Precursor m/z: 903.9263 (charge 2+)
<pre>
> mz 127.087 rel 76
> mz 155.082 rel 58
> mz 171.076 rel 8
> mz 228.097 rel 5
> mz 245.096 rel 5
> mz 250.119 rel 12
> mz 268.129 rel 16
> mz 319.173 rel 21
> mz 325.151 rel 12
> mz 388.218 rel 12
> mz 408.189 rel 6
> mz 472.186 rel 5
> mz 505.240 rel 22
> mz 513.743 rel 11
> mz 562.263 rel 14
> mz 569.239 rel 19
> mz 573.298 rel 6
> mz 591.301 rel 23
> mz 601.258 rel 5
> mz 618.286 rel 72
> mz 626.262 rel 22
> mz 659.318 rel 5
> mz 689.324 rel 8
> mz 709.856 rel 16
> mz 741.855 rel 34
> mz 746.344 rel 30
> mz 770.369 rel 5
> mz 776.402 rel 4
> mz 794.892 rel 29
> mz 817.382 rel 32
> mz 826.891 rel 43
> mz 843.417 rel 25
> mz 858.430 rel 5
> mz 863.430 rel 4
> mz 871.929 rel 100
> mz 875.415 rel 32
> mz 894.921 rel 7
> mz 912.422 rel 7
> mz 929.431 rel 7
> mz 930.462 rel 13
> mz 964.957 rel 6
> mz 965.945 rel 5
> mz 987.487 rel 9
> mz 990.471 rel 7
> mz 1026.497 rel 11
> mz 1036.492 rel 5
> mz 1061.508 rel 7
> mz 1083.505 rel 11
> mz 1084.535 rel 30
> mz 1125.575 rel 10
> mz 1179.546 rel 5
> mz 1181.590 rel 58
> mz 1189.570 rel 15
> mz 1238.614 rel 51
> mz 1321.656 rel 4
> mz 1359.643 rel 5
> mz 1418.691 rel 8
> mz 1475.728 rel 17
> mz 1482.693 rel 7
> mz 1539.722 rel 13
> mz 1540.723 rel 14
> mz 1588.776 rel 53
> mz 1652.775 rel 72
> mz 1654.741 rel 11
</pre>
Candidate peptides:
  GPP(ox)GPM(ox)GPPGLAGAP(ox)GESGR: 60%
  GPP(ox)GP(ox)MGPPGLAGAP(ox)GESGR: 30%
Positional isomers that this scan does not fully resolve.
Neutral mass: 1805.838 Da
Peak labels (first sequence): precursor-CH4SO++ (871.929) | a2 (127.087) | y18 (1652.775) | y6 (618.286) | y13 (1181.590) | b2 (155.082) | y18-CH4SO (1588.776) | y14 (1238.614) | y18++ (826.891) | y16++ (741.855) | y19++ (875.415) | y9 (817.382) | y12 (1084.535) | y8 (746.344) | y18-CH4SO++ (794.892) | y19-CH4SO++ (843.417) | y13++ (591.301) | b7 (626.262) | y5 (505.240) | y3 (319.173) | b6 (569.239) | y17-CH4SO (1475.728) | y16-CH4SO++ (709.856) | b3 (268.129) | b14 (1189.570) | y17 isotope (1540.723) | b7-CH4SO (562.263) | y17 (1539.722) | y10 (930.462) | b3-H2O (250.119) | b4 (325.151) | b14-CH4SO (1125.575) | y11 (987.487) | internal P(ox)G (171.076) | y7 (689.324) | y16 (1482.693) | precursor-H2O++ (894.921) | b12 (1061.508) | b11 (990.471) | y6-NH3 (601.258) | internal PM(ox) (245.096) | b8-CH4SO (659.318) | b16 (1359.643) | internal P(ox)GPM(ox)G (472.186) | y17++ (770.369) | y15-CH4SO (1321.656)

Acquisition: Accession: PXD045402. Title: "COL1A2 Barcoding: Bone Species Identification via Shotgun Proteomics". Bone powder decalcified with 0.5 M EDTA, collagen gelatinized at 80°C in ammonium bicarbonate, trypsin digestion, SDB StageTip desalting; nanoLC (EASY-nLC1000) MS/MS on Q Exactive. Sample details: material: bone; organism: Xiphias gladius (swordfish); extract: EDTA-decalcified, heat-gelatinized collagen, trypsin digest. For digestion, trypsin was used. The spectra come from Q Exactive, and fragmentation was by HCD.